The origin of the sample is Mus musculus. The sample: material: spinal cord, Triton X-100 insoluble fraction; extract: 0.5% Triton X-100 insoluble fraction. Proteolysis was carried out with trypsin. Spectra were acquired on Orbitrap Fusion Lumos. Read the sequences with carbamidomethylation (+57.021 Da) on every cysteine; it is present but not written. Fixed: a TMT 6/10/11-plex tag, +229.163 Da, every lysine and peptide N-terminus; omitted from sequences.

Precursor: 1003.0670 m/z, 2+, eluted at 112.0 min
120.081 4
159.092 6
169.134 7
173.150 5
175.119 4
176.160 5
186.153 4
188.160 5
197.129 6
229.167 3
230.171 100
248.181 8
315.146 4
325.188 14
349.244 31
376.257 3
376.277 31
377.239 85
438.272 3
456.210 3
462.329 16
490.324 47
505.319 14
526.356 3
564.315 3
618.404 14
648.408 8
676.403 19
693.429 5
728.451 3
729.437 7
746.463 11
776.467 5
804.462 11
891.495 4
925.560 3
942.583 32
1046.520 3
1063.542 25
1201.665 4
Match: FIWQSGDPVQLEK
Estimated probability: 99%
PTMs: only the fixed ones | Formula: C88[13C]8H147N19[15N]2O25 | Precursor error: +5.4 ppm | Intensity explained: 91%
Fragment assignments: 376.277 = y(1), 505.319 = y(2), 618.404 = y(3), 746.463 = y(4), 942.583 = y(6), 1201.665 = y(9), 377.239 = b(1), 490.324 = b(2), 676.403 = b(3), 804.462 = b(4), 891.495 = b(5), 1063.542 = b(7), 728.451 = y(4)-H2O, 729.437 = y(4)-NH3, 925.560 = y(6)-NH3, 1046.520 = b(7)-NH3, 349.244 = a(1), 462.329 = a(2), 648.408 = a(3), 776.467 = a(4), 169.134 = internal-PV-CO, 197.129 = internal-PV, 315.146 = internal-WQ, 325.188 = internal-PVQ, 438.272 = internal-PVQL, 120.081 = imm F, 159.092 = imm W, 230.171 = tag ion